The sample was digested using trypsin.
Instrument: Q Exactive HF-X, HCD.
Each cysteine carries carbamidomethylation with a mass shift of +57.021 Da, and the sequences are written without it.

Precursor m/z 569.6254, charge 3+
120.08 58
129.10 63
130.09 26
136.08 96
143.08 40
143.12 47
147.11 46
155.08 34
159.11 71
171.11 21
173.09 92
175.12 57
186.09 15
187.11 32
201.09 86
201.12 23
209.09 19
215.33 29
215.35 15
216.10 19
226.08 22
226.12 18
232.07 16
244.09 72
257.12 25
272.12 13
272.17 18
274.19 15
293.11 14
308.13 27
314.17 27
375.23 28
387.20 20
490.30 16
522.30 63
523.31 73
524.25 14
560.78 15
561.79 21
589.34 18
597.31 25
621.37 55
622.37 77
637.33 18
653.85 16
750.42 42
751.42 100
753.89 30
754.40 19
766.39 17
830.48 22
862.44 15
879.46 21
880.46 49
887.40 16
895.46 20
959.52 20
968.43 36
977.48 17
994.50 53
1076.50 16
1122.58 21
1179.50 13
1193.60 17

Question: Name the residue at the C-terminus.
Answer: Lysine, K.

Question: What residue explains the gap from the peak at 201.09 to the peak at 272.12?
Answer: The two peaks differ by 71.03; this matches alanine (A), residue mass 71.04.

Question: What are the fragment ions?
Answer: 147.11: y1 +K; 589.34: y5; 830.48: y7 +LQ; 959.52: y8 +E; 1122.58: y9 +Y; 561.79: y9++; 1193.60: y10 +A; 597.31: y10++; 653.85: y11++ +L; 753.89: y13++ +AE; 201.09: b2 +AE; 272.12: b3 +A; 129.10: y1-H2O; 130.09: y1-NH3; 173.09: a2; 314.17: AEL internal; 136.08: Y immonium

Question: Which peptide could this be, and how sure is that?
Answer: AEAELAYELQANKEK - very strong

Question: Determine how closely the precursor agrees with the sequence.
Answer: The deviation from the calculated m/z of 569.6247 is +1.2 ppm.

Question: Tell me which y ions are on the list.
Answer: y1, y5, y7, y8, y9, y10, y11 and y13.

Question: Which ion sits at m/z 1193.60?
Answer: Ion: y10. m/z: 1193.60. Corresponds to the last 10 residues (AYELQANKEK), charge 1+.